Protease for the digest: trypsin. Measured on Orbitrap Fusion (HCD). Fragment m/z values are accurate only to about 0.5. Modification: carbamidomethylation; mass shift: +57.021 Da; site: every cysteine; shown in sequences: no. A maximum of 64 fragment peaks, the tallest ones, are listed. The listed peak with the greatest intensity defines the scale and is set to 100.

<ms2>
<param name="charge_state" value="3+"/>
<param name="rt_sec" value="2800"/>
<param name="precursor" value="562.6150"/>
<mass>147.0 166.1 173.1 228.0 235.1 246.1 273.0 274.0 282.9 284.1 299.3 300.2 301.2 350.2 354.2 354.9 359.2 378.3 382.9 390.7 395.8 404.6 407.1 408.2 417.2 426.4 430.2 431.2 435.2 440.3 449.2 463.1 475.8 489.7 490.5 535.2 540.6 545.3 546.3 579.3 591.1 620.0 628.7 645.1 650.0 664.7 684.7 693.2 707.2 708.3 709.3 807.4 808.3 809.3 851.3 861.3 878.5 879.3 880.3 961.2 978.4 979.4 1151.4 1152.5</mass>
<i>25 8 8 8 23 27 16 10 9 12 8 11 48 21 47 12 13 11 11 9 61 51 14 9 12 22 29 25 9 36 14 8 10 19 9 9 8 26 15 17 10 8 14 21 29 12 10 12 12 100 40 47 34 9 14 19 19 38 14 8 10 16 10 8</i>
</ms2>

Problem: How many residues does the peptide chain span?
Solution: 15 residues in total.

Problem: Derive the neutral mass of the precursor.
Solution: The value is 1684.823 Da, the product of (m/z − 1.00728) and 3.

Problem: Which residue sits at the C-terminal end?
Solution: Residue: lysine (K).

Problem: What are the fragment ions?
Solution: {"y1": 147.0, "y2": 246.1, "y3": 359.2, "y4": 430.2, "y5": 545.3, "y6": 708.3, "y7": 807.4, "y8": 878.5, "y9": 979.4, "y11": 1151.4, "y13^2": 693.2, "b2": 301.2, "b4": 535.2, "b6": 707.2, "b6^2": 354.2, "b8": 879.3, "b8^2": 440.3, "b9": 978.4, "b9^2": 489.7, "b11^2": 628.7, "b12^2": 664.7, "y2-18": 228.0, "b8-18": 861.3, "a2 or y5^2": 273.0, "b7^2 or y7^2": 404.6, "y6 iso1": 709.3, "b8 iso1": 880.3, "y11 iso1": 1152.5}

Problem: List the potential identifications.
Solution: YHPHGDTAVYDALVK
Chance of being right: 0.99

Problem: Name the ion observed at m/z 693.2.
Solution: The ion at m/z 693.2 is y13^2, corresponding to the last 13 residues (PHGDTAVYDALVK), charge 2+.

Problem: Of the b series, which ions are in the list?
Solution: b2, b4, b6, b8, b9, b11 and b12.

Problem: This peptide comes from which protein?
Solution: DNA gyrase subunit A (gyrA, D6GSU6), residues 79 to 93.

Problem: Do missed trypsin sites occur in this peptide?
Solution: Count: 0.